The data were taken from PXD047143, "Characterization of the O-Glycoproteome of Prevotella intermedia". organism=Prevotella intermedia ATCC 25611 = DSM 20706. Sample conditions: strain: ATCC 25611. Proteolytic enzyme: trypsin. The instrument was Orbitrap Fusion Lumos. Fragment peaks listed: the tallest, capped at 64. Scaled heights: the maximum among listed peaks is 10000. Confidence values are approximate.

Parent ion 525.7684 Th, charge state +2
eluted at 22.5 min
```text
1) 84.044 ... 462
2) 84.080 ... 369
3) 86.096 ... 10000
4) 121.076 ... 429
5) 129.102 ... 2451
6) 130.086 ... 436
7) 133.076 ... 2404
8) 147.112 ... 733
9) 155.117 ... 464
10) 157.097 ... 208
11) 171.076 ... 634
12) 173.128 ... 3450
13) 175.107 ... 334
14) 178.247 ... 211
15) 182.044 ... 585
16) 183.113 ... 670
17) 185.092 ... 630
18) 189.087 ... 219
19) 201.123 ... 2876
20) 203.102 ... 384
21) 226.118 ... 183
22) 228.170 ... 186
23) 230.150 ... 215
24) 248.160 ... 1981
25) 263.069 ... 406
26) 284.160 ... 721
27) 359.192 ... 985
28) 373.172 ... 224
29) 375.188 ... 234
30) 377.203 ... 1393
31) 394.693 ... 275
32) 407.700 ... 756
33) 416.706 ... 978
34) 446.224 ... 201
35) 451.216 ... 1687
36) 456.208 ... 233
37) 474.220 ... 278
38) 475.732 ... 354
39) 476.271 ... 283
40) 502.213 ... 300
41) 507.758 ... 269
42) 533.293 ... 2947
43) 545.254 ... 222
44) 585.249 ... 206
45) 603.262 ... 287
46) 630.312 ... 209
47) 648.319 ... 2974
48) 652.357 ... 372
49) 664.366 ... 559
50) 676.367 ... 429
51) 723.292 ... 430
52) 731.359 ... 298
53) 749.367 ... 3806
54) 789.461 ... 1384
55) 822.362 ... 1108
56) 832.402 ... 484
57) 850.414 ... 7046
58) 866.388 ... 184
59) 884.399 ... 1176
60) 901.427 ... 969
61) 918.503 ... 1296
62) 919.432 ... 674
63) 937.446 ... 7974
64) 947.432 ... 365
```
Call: ISTTDGVETK
Conf.: confident
Monoisotopic mass: 1049.5241 Da
Error: -1.7 ppm
Cleavages seen: 9 of 9
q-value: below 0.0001
Peak labels: imm(E-18) (84.04); imm(K-17) (84.08); imm(L/I) (86.10); y1-18 (129.10); y1-17 (130.09); y1 (147.11); internal GV (157.10); internal ST-18 (171.08); a2 (173.13); internal TT-28 (175.11); b2-18 (183.11); internal TT-18 (185.09); internal ST (189.09); b2 (201.12); internal TT (203.10); y2-18 (230.15); y2 (248.16); b3-18 (284.16); y3-18 (359.19); internal TDGV (373.17); y7^2 (375.19); y3 (377.20); y8-18^2 (416.71); y4 (476.27); y5 (533.29); y6-18 (630.31); y6 (648.32); y7-18 (731.36); y7 (749.37); y8-18 (832.40); y8 (850.41); y9-18 (919.43); y9 (937.45)